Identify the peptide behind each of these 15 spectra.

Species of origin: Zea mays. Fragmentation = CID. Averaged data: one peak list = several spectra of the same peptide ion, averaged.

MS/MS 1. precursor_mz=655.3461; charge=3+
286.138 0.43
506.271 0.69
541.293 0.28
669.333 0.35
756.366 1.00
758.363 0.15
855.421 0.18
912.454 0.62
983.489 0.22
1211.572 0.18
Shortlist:
1. GLDVGVLVNNAGVSYPYAR, 0.99
Annotated peaks:
* 506.271 = y4
* 669.333 = y5
* 756.366 = y6
* 912.454 = y8
* 983.489 = y9
* 1211.572 = y11
* 286.138 = b3
* 541.293 = b6

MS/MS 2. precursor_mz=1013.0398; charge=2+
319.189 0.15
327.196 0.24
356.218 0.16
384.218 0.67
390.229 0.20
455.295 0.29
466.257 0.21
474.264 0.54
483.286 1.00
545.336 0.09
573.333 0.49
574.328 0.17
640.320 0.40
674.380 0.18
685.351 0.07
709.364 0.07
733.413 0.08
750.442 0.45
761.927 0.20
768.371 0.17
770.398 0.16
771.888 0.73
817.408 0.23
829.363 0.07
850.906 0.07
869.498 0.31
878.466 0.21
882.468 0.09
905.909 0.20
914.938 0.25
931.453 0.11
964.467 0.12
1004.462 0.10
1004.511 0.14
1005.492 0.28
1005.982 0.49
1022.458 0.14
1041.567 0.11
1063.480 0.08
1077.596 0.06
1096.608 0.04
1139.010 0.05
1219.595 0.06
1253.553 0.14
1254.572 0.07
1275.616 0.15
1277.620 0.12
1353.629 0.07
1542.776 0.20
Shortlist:
1. GINVVPAVGTSVNPSSANVSR, 0.90
Annotated peaks:
* 817.408 = y8
* 931.453 = y9
* 1275.616 = y13
* 1542.776 = y16
* 771.888 = y16^2
* 384.218 = b4
* 483.286 = b5
* 750.442 = b8
* 466.257 = b5-NH3
* 733.413 = b8-NH3
* 1077.596 = b12-NH3
* 455.295 = a5
* 1004.511 = parent-NH3^2
* 327.196 = int. INV

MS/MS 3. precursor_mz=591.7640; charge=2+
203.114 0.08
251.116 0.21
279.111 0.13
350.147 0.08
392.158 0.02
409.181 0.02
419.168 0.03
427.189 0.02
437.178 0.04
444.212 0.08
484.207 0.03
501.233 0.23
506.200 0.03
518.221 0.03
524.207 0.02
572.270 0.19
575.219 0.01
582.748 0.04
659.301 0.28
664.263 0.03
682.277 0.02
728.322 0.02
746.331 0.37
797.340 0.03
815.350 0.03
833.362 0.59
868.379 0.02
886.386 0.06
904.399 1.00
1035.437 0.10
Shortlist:
1. FMASSSAGPGDR, 0.99
Annotated peaks:
* 444.212 = y4
* 501.233 = y5
* 572.270 = y6
* 659.301 = y7
* 746.331 = y8
* 833.362 = y9
* 904.399 = y10
* 1035.437 = y11
* 518.221 = y11^2
* 279.111 = b2
* 350.147 = b3
* 437.178 = b4
* 524.207 = b5
* 682.277 = b7
* 427.189 = y4-NH3
* 484.207 = y5-NH3
* 728.322 = y8-H2O
* 815.350 = y9-H2O
* 886.386 = y10-H2O
* 419.168 = b4-H2O
* 506.200 = b5-H2O
* 664.263 = b7-H2O
* 251.116 = a2
* 409.181 = a4
* 582.748 = parent-H2O^2

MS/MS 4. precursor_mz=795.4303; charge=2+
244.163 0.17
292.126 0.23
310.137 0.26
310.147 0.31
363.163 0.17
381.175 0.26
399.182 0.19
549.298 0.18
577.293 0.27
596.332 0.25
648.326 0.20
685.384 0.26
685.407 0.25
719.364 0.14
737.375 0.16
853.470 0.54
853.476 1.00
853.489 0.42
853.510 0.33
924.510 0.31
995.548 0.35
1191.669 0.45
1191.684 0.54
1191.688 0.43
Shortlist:
1. EPTAPVAAPAPSTGVPK, 0.90
Annotated peaks:
* 244.163 = y2
* 685.384 = y7
* 853.476 = y9
* 924.510 = y10
* 995.548 = y11
* 1191.669 = y13
* 596.332 = y13^2
* 399.182 = b4
* 737.375 = b8
* 310.137 = b3-H2O
* 381.175 = b4-H2O
* 577.293 = b6-H2O
* 648.326 = b7-H2O
* 719.364 = b8-H2O

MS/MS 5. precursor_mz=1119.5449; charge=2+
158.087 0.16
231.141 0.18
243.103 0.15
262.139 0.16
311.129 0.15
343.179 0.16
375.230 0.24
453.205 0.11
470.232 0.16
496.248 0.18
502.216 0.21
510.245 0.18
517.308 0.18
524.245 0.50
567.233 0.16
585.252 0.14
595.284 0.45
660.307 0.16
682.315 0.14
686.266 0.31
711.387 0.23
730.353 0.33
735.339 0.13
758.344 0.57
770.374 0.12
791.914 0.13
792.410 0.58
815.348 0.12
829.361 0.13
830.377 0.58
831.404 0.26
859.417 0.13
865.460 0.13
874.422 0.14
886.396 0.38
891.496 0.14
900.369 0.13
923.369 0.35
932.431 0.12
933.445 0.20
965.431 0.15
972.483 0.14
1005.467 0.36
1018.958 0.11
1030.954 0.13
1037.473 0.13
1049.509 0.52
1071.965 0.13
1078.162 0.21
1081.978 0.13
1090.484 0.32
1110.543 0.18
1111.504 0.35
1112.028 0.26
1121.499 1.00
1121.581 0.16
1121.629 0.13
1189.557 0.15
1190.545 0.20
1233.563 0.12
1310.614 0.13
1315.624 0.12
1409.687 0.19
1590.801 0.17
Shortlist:
1. FYAAAAYAGFGVGEATSSAAISR, 0.99
Annotated peaks:
* 375.230 = y3
* 517.308 = y5
* 792.410 = y8
* 1049.509 = y11
* 1409.687 = y15
* 311.129 = b2
* 453.205 = b4
* 524.245 = b5
* 595.284 = b6
* 758.344 = b7
* 829.361 = b8
* 886.396 = b9
* 1090.484 = b11
* 1189.557 = b12
* 158.087 = y1-NH3
* 1037.473 = y22-NH3^2
* 496.248 = a5
* 730.353 = a7
* 1110.543 = parent-H2O^2
* 1190.545 = b12+i

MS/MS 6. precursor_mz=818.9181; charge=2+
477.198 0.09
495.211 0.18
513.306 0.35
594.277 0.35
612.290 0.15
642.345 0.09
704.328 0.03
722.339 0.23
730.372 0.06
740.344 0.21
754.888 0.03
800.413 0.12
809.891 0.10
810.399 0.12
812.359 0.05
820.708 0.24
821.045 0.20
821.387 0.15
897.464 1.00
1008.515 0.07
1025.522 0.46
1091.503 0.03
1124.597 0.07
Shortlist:
1. EPASQVQPASEPLQR, 0.90
Annotated peaks:
* 513.306 = y4
* 642.345 = y5
* 800.413 = y7
* 897.464 = y8
* 1025.522 = y9
* 1124.597 = y10
* 612.290 = b6
* 740.344 = b7
* 495.211 = b5-H2O
* 594.277 = b6-H2O
* 722.339 = b7-H2O
* 810.399 = parent-NH3^2

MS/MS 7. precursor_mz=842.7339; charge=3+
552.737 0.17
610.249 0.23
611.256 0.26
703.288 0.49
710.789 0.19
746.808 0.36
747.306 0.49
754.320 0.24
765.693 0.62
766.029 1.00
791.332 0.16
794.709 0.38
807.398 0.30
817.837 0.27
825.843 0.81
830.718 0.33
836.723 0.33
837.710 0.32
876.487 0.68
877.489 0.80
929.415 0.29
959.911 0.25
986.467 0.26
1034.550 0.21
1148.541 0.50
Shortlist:
1. GSSPDIIHC[+57.0215]HDWSSAPVAWLYK, 0.90
Annotated peaks:
* 876.487 = y7
* 1034.550 = y9
* 765.693 = y19^3
* 794.709 = y20^3
* 807.398 = b8
* 552.737 = b10^2
* 610.249 = b11^2
* 703.288 = b12^2
* 746.808 = b13^2
* 825.843 = b15^2
* 836.723 = parent-H2O^3
* 747.306 = b13^2+i
* 766.029 = y19^3+i

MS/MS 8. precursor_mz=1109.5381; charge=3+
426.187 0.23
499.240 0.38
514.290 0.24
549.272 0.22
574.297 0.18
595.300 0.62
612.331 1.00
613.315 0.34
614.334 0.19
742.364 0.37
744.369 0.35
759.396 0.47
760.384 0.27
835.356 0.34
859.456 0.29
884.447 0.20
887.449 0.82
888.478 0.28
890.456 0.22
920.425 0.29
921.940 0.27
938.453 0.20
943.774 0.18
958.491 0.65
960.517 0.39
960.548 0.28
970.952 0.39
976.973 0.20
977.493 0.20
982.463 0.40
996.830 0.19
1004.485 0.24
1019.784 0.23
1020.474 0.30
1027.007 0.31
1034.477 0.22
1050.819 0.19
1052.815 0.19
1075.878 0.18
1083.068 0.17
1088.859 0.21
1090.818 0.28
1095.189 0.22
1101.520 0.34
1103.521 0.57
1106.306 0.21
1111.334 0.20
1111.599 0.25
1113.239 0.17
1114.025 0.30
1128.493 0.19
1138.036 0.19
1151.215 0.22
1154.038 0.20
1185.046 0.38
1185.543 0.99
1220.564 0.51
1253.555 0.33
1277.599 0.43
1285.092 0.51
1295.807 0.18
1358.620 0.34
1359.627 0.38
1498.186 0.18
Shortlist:
1. GLVDNLFQAPM[+15.9949]GDGTHVAVLSSYDYISQGQK, 0.90
Annotated peaks:
* 938.453 = y8
* 1101.520 = y9
* 744.369 = y13^2
* 976.973 = y18^2
* 1034.477 = y19^2
* 1185.046 = y22^2
* 1220.564 = y23^2
* 1052.815 = y29^3
* 499.240 = b5
* 612.331 = b6
* 759.396 = b7
* 887.449 = b8
* 958.491 = b9
* 835.356 = b16^2
* 920.425 = b18^2
* 1498.186 = b28^2
* 595.300 = b6-NH3
* 742.364 = b7-NH3
* 1185.543 = b11-NH3
* 859.456 = a8
* 1103.521 = parent-H2O^3

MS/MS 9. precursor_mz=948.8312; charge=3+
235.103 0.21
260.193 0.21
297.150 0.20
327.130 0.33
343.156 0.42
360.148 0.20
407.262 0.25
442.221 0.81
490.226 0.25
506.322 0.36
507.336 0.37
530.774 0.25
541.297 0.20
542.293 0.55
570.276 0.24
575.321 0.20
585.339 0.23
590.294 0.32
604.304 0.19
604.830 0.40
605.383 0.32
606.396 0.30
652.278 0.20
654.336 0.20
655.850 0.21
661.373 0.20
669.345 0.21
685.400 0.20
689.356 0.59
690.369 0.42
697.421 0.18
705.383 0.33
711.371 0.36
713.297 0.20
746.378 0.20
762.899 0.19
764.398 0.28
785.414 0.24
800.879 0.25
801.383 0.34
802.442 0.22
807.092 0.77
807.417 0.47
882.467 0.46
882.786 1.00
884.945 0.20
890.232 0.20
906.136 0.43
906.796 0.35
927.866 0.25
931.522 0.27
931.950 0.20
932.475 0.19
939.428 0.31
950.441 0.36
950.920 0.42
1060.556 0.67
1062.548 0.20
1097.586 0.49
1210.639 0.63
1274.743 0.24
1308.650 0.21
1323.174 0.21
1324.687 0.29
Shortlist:
1. GAAPEPEPEPHLLVVTFPAQGHINPAR, 0.90
Annotated peaks:
* 764.398 = y7
* 530.774 = y10^2
* 604.304 = y11^2
* 1308.650 = y12
* 1323.174 = y24^2
* 906.136 = y25^3
* 297.150 = b4
* 652.278 = b7
* 932.475 = b18-H2O^2

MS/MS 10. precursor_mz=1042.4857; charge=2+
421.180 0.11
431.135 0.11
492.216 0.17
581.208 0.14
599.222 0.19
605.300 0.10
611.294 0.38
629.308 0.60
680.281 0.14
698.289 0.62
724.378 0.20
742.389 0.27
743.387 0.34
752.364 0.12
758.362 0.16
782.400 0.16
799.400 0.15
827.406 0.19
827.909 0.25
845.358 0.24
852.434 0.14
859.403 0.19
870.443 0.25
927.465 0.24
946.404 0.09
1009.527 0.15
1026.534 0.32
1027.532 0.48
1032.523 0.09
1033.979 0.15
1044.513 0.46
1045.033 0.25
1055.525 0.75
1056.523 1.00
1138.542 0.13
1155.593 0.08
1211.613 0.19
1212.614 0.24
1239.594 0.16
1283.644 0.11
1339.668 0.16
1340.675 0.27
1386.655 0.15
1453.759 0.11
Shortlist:
1. EGEDPAVFTGDTLFIAGC[+57.0215]GK, 0.90
Annotated peaks:
* 421.180 = y4
* 492.216 = y5
* 605.300 = y6
* 752.364 = y7
* 1138.542 = y11
* 1239.594 = y12
* 1386.655 = y13
* 827.406 = y16^2
* 431.135 = b4
* 599.222 = b6
* 698.289 = b7
* 845.358 = b8
* 946.404 = b9
* 611.294 = y12-H2O^2
* 581.208 = b6-H2O
* 680.281 = b7-H2O
* 827.909 = y16^2+i

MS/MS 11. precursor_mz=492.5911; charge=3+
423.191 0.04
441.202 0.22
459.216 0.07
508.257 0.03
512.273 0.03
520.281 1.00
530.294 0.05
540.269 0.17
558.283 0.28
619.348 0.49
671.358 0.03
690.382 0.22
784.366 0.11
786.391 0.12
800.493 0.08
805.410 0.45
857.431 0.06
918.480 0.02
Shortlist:
1. EITDVLDAVGNTTK, 0.90
Annotated peaks:
* 520.281 = y5
* 619.348 = y6
* 690.382 = y7
* 805.410 = y8
* 918.480 = y9
* 459.216 = b4
* 558.283 = b5
* 671.358 = b6
* 786.391 = b7
* 857.431 = b8
* 441.202 = b4-H2O
* 540.269 = b5-H2O
* 530.294 = a5

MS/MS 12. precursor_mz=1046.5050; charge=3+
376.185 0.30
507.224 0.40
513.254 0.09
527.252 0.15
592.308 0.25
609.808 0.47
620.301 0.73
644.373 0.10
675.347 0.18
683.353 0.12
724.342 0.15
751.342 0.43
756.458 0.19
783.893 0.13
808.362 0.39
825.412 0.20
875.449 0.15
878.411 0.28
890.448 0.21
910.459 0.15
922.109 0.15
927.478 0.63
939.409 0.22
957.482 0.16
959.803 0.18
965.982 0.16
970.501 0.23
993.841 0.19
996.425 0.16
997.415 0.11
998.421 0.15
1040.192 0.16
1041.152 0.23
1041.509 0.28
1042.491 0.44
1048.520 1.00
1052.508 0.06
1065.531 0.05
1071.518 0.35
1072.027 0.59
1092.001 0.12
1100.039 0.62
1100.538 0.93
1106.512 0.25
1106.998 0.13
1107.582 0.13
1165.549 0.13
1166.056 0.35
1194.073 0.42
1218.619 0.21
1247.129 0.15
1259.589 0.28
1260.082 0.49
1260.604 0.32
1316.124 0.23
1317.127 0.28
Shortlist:
1. FDLMLMGMGPDGHVASLFPGHPVVNENQK, 0.90
Annotated peaks:
* 927.478 = y8
* 1218.619 = y11
* 609.808 = y11^2
* 683.353 = y12^2
* 1071.518 = y20^2
* 1100.039 = y21^2
* 1165.549 = y22^2
* 1194.073 = y23^2
* 1259.589 = y24^2
* 1316.124 = y25^2
* 376.185 = b3
* 507.224 = b4
* 620.301 = b5
* 751.342 = b6
* 808.362 = b7
* 939.409 = b8
* 996.425 = b9
* 910.459 = y8-NH3
* 592.308 = a5
* 997.415 = b9+i
* 1072.027 = y20^2+i
* 1100.538 = y21^2+i
* 1166.056 = y22^2+i
* 1260.082 = y24^2+i
* 1260.604 = y24^2+2i

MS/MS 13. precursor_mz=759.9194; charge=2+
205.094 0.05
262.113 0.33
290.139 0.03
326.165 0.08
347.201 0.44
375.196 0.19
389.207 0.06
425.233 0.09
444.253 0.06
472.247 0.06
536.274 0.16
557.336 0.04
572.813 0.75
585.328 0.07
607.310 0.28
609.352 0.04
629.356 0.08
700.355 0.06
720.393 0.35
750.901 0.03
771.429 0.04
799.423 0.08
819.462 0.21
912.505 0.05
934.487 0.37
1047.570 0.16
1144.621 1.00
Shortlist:
1. FGGLPLDVLAFVDR, 0.99
Annotated peaks:
* 290.139 = y2
* 389.207 = y3
* 536.274 = y4
* 607.310 = y5
* 720.393 = y6
* 819.462 = y7
* 934.487 = y8
* 1047.570 = y9
* 1144.621 = y10
* 572.813 = y10^2
* 629.356 = y11^2
* 205.094 = b2
* 262.113 = b3
* 375.196 = b4
* 472.247 = b5
* 585.328 = b6
* 700.355 = b7
* 799.423 = b8
* 912.505 = b9
* 347.201 = a4
* 444.253 = a5
* 557.336 = a6
* 771.429 = a8
* 750.901 = parent-H2O^2
* 326.165 = int. PLD
* 425.233 = int. PLDV
* 609.352 = int. PLDVLA

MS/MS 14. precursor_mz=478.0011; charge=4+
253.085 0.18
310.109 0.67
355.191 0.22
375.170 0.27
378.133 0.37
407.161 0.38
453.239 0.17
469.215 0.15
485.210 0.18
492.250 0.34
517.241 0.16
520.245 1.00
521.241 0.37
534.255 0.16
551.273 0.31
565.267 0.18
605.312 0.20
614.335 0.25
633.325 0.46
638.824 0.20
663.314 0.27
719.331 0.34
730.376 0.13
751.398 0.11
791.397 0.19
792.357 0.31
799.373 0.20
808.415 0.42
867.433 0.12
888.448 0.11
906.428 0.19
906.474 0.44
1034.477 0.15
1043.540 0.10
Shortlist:
1. GHDPLLPHHPGHELQPK, 0.99
Annotated peaks:
* 614.335 = y5
* 751.398 = y6
* 808.415 = y7
* 453.239 = y8^2
* 638.824 = y11^2
* 310.109 = b3
* 407.161 = b4
* 520.245 = b5
* 633.325 = b6
* 730.376 = b7
* 867.433 = b8
* 551.273 = b10^2
* 355.191 = y3-NH3
* 791.397 = y7-NH3
* 888.448 = y8-NH3
* 492.250 = a5
* 253.085 = int. HD
* 534.255 = int. PGHEL
* 521.241 = b5+i

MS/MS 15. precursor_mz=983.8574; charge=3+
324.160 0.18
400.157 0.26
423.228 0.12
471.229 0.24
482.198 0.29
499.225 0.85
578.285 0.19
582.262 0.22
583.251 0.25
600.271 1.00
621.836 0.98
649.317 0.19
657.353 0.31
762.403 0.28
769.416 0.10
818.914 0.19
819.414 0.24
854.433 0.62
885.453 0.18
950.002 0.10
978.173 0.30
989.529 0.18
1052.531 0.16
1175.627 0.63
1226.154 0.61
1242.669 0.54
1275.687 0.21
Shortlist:
1. GPNMVTPEILKPDMIAPGVNILASWTGK, 0.90
Annotated peaks:
* 578.285 = y5
* 649.317 = y6
* 762.403 = y7
* 989.529 = y9
* 1242.669 = y12
* 621.836 = y12^2
* 657.353 = y13^2
* 885.453 = y17^2
* 1175.627 = y22^2
* 1226.154 = y23^2
* 1275.687 = y24^2
* 400.157 = b4
* 499.225 = b5
* 600.271 = b6
* 1052.531 = b10
* 818.914 = b15^2
* 854.433 = b16^2
* 482.198 = b5-NH3
* 582.262 = b6-H2O
* 583.251 = b6-NH3
* 471.229 = a5
* 978.173 = parent-NH3^3
* 819.414 = b15^2+i